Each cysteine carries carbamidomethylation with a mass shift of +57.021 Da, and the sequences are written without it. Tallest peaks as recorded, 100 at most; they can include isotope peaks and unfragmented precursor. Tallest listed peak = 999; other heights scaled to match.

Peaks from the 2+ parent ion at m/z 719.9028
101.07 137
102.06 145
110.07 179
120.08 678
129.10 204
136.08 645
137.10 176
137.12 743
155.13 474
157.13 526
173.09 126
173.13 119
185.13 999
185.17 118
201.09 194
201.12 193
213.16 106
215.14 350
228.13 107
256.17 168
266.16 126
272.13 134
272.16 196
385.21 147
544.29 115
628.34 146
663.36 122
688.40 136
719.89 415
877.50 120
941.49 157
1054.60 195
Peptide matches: {"LAAELNK(+8)FM(ox)LEK(+8)": 0.99}
Modified residues: a heavy SILAC label on K7, oxidation on M9 and a heavy SILAC label on K12 | Chemical formula: C52[13C]12H107N11[15N]4O19S | Calculated mass: 1437.7872 Da | Matched intensity: 61% | Cleavages seen: 6 of 11 | From protein: Propionyl-CoA carboxylase alpha chain, mitochondrial (PCCA, P05165) | Position in protein: 642-653 | Stretches of unproven order: L5-F8, M9-E11
Explained peaks: {"102.06": "Imm-E", "120.08": "Imm-F", "137.12": "y1-H2O+", "155.13": "y1+", "157.13": "a2+", "173.09": "internal AE-CO", "185.13": "b2+", "201.09": "internal AE", "228.13": "internal LN", "256.17": "b3+", "266.16": "y2-H2O+", "272.13": "internal AAE", "385.21": "b4+", "544.29": "y4+", "663.36": "y11++", "877.50": "b8-H2O+", "1054.60": "y8+"}

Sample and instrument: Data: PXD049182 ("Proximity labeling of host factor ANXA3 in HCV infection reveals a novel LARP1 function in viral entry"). SILAC-labeled Huh7.5 cells, biotin labeling, streptavidin pull-down of mixed light/heavy lysates, SDS-PAGE and in-gel trypsin digestion; nanoAcquity C18 60 min gradient, Q Exactive DDA top15 HCD. The sample: organism: Homo sapiens; hepatitis C virus; strain: Huh7.5; material: cell lysate streptavidin pull-down; extract: biotinylated proteins, streptavidin enrichment, in-gel trypsin digest. Proteins were proteolysed with trypsin. Instrument: Q Exactive, HCD.